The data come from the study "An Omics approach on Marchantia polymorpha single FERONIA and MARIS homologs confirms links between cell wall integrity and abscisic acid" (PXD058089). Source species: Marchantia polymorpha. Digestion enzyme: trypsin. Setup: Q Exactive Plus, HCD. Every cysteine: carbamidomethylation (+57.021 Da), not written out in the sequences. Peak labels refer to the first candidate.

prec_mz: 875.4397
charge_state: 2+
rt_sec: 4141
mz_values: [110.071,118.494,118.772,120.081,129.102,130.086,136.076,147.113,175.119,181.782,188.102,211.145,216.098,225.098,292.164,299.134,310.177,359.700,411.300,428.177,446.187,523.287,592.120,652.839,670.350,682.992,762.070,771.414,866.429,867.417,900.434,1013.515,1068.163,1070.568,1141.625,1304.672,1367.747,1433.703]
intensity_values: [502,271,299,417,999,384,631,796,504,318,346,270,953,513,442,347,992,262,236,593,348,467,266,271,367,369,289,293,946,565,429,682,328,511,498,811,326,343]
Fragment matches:
ion	m/z
y1-H2O+	129.102
y2+	310.177
b2+	216.098
p-H2O++	866.429
y11+	1304.672
y1+	147.113
y9+	1013.515
immonium Y	136.076
b4-H2O+	428.177
y10+	1141.625
y5+	523.287
y2-H2O+	292.164
y8+	900.434
immonium F	120.081
y1-NH3+	130.086
y6+	670.350
b4+	446.187
b3-H2O+	299.134
a2+	188.102
y12+	1433.703
y7+	771.414
y11++	652.839
Matches:
1) NTTEYKLETFGGVYK	confident, 99%
PTMs: none
Elemental formula: C80H120N18O26
Calculated monoisotopic mass: 1748.8621 Da
Mass error: +1.6 ppm
Matched intensity: 68%
Cleavages seen: 11 of 14
Observed mass: 1748.865 Da